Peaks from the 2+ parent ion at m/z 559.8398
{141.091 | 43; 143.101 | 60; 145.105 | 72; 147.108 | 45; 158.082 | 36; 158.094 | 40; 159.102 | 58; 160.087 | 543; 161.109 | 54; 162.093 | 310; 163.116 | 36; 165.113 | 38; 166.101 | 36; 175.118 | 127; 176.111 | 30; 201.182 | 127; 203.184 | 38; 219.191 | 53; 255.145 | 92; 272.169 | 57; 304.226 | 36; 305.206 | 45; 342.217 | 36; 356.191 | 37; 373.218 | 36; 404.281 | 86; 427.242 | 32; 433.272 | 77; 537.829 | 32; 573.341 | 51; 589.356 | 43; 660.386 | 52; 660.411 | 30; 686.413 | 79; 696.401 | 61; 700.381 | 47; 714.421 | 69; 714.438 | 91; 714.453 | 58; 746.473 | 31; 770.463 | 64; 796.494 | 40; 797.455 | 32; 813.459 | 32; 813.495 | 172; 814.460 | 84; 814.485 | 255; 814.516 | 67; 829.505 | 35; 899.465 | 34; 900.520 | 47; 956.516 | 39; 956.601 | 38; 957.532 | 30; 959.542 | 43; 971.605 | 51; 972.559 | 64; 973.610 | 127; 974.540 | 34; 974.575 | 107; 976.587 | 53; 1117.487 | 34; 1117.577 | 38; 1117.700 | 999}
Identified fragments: 175.118 y1 | 255.145 y2-NH3 | 686.413 y6 | 433.272 b1 | 272.169 y2 | 573.341 y5 | 158.094 y1-NH3 | 356.191 y3-NH3 | 373.218 y3 | 829.505 b5-H2O | 746.473 b4
Candidate sequences:
1. (itraq8)-QLSLTPR	0.90
Elemental formula: C42[13C]7H87N14[15N]O14 | Precursor mass error: -10.0 ppm | Backbone bonds with an ion: 5 of 6 | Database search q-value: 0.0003 | Species: Mus musculus | Neutral mass: 1117.665 Da | Residues the ladder does not order: S3-L4

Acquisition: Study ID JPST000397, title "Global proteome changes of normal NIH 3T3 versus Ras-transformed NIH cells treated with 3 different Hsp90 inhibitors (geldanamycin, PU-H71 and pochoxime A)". Sample source (organism): Mus musculus. Sample conditions: material: cultured fibroblast cells; time: 24 h treatment; medium: DMEM with 10% fetal bovine serum; mixed in run: normal NIH-3T3 and Ras-transformed NIH-3T3 cells treated with vehicle (DMSO), geldanamycin, PU-H71 or pochoxime A. Peptides were generated by digestion with trypsin. These spectra were measured on TripleTOF 5600.